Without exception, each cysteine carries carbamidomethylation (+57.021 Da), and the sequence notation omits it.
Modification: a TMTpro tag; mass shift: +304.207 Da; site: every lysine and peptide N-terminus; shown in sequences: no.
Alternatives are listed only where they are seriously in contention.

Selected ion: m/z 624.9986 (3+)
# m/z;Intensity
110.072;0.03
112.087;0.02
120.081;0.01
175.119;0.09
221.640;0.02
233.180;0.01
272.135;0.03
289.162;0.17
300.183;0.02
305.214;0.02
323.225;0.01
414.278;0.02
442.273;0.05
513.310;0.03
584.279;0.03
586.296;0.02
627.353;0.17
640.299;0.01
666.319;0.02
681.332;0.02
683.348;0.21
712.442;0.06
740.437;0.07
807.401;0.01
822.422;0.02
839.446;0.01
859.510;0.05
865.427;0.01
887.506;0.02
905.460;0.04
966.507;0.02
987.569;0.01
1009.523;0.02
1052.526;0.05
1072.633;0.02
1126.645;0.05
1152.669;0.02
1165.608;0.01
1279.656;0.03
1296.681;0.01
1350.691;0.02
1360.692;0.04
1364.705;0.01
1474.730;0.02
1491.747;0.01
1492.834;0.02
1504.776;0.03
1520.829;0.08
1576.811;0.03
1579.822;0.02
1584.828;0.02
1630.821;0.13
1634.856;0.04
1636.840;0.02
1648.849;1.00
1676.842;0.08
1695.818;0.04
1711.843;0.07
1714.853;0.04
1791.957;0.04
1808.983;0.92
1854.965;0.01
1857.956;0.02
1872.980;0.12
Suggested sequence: HANIFM(+15.99)RPPAENR (prob. 99%)
Modified residues: oxidation on M6 | Monoisotopic mass: 1871.9749 Da | Precursor mass error: -0.5 ppm | Bond coverage: 10 of 12 | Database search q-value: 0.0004 | Protein: Matrix Gla protein (MGP, A0A9F2PLX0) | Residues the ladder does not order: P9-E11
Assigned peaks: 175.12 = y1 +R | 289.16 = y2 +N | 586.30 = y5 +PAE | 683.35 = y6 +P | 839.45 = y7 +R | 442.27 = b1 +H | 221.64 = b1²⁺ | 513.31 = b2 +A | 627.35 = b3 +N | 740.44 = b4 +I | 887.51 = b5 +F | 1584.83 = b11 | 272.14 = y2-NH3 | 666.32 = y6-NH3 | 822.42 = y7-NH3 | 1296.68 = y11-CH4SO | 1126.65 = b7-CH4SO | 1520.83 = b11-CH4SO | 414.28 = a1 | 712.44 = a4 | 859.51 = a5 | 1872.98 = precursor | 110.07 = imm H | 112.09 = imm R-NH3 | 120.08 = imm F | 305.21 = whole tag

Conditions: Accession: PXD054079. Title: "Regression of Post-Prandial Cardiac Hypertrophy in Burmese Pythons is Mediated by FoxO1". Source species: Python bivittatus. Experimental condition: material: heart ventricle tissue; mixed: pooled feeding timepoints (TMT multiplex). Protein digestion was performed with trypsin. Instrument: Q Exactive HF-X. The peak lists were processed by MaxQuant, which moves fragments of known charge to their 1+ m/z.